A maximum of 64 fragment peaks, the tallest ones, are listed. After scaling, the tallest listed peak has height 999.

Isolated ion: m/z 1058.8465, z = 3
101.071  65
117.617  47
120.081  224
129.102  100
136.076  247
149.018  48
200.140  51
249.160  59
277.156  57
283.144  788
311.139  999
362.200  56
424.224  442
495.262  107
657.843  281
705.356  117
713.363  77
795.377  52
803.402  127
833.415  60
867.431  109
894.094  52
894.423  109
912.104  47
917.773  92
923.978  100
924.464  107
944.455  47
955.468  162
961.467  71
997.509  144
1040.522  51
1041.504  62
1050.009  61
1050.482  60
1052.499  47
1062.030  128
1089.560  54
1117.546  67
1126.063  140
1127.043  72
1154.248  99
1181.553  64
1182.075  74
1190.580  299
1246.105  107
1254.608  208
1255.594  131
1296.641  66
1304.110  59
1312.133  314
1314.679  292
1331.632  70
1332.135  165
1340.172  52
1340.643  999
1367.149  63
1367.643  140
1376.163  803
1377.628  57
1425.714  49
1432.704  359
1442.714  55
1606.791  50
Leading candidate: FYLAGN[+0.9840]QEQEFLQYQPQKQQGGTQSQK
Confidence in the match: 0.95
Modified residues: deamidation on N6
Chemical formula: C140H208N38O47
Calculated monoisotopic mass: 3173.5054 Da
Precursor mass error: +3.9 ppm
Share of listed intensity explained: 88%
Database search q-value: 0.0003
Assignments: y3 +SQK 362.200, y7 705.356, y8 +Q 833.415, y9 +Q 961.467, y10 +K 1089.560, y12 +PQ 1314.679, y12++ 657.843, y13 +Q 1442.714, y14++ +Y 803.402, y15++ +Q 867.431, y16++ +L 923.978, y17++ +F 997.509, y18++ +E 1062.030, y19++ +Q 1126.063, y20++ +E 1190.580, y21++ +Q 1254.608, y22++ +N[+0.9840] 1312.133, y23++ +G 1340.643, y24++ +A 1376.163, y24+++ 917.773, y25++ +L 1432.704, y25+++ 955.468, b2 +FY 311.139, b3 +L 424.224, b4 +A 495.262, b7 +GN[+0.9840]Q 795.377, y1-H2O 129.102, y9-NH3 944.455, y13-NH3 1425.714, y13-NH3++ 713.363, y19-NH3++ 1117.546, y20-NH3++ 1182.075, y21-NH3++ 1246.105, y23-H2O++ 1331.632, y23-NH3++ 1332.135, y24-H2O++ 1367.149, y24-NH3++ 1367.643, b21-NH3++ 1255.594, a2 283.144, YL-CO internal 249.160, YL internal 277.156, immonium Q 101.071, immonium F 120.081, immonium Y 136.076

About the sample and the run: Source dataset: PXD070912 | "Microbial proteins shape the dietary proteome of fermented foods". Conditions of this sample: material: tempeh; extract: SDS lysate, S-Trap tryptic peptides. Cleaved with trypsin. Run on Orbitrap Exploris 480, fragmented with HCD.